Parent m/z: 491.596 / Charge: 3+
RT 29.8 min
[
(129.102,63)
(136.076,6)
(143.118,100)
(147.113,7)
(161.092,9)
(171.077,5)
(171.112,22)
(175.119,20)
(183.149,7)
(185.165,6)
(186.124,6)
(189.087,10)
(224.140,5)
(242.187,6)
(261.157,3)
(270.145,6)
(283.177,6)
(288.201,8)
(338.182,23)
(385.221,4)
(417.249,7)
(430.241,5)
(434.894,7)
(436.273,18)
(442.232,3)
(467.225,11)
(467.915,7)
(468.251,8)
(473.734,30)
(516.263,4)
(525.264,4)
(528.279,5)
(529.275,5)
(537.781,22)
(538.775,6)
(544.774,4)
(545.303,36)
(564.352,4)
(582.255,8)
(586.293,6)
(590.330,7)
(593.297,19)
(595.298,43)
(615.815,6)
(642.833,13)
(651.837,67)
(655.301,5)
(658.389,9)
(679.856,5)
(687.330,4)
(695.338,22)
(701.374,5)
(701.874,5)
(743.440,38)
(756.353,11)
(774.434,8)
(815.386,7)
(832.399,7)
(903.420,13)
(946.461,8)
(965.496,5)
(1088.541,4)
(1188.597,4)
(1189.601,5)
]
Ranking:
#1 LKNSEN(+0.98)QIQELR (prob. 60%)
#2 LKN(+0.98)SENQIQELR (prob. 35%)
The peaks do not settle the modification site.
Neutral mass: 1471.766 Da
Fragment matches (top candidate):
mz,ion
175.119,y1+
288.201,y2+
417.249,y3+
545.303,y4+
658.389,y5+
242.187,b2+
687.330,b6+
815.386,b7+
593.297,b10++
528.279,y4-NH3+
442.232,y7-H2O++

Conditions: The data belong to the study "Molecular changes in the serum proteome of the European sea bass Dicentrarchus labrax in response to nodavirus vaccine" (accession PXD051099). Sample origin: Dicentrarchus labrax. Sample conditions: material: blood serum. Proteins were subjected to digestion with trypsin. Source instrument: Orbitrap Exploris 480.